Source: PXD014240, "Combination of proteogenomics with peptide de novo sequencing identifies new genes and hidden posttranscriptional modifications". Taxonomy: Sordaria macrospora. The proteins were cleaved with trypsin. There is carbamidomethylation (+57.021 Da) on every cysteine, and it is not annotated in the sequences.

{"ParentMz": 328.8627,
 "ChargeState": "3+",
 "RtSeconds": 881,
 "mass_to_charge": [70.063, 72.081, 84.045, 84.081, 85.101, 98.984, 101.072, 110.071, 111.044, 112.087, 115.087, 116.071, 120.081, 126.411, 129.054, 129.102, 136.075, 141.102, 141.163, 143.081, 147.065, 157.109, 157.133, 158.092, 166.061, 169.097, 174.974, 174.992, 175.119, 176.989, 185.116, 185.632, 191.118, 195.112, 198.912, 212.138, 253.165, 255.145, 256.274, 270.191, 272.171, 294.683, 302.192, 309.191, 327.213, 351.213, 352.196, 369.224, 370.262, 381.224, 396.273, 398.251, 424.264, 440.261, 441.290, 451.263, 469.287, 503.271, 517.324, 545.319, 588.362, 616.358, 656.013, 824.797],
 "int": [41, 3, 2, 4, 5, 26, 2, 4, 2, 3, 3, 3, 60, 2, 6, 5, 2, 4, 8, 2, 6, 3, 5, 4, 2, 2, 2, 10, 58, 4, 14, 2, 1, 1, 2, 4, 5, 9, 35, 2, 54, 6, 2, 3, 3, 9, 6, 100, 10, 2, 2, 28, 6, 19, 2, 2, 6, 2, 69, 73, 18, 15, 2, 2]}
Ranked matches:
1) IRGAFAPPR - firm, 99%
Modifications: none; Calculated mass: 983.5665 Da; Explained intensity: 76%; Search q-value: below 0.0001; Residues whose order the peaks leave open: I1-R2
Matched peaks: y3 = 369.22, b5 = 545.32, a5 = 517.32, imm(F) = 120.08, y1 = 175.12, y2 = 272.17, imm(P) = 70.06, b4 = 398.25, y4 = 440.26, a6 = 588.36, b6 = 616.36, y3^2+ = 185.12, y3-H2O = 351.21, y2-NH3 = 255.15, y3-NH3 = 352.20, b2-NH3 = 253.17, internal AP-CO = 141.10, y1-NH3 = 158.09, b3 = 327.21, imm(R-NH3) = 112.09, y1-H2O = 157.11, b2 = 270.19, internal AP = 169.10, b4-NH3 = 381.22, b4-NH3^2+ = 191.12, internal PP = 195.11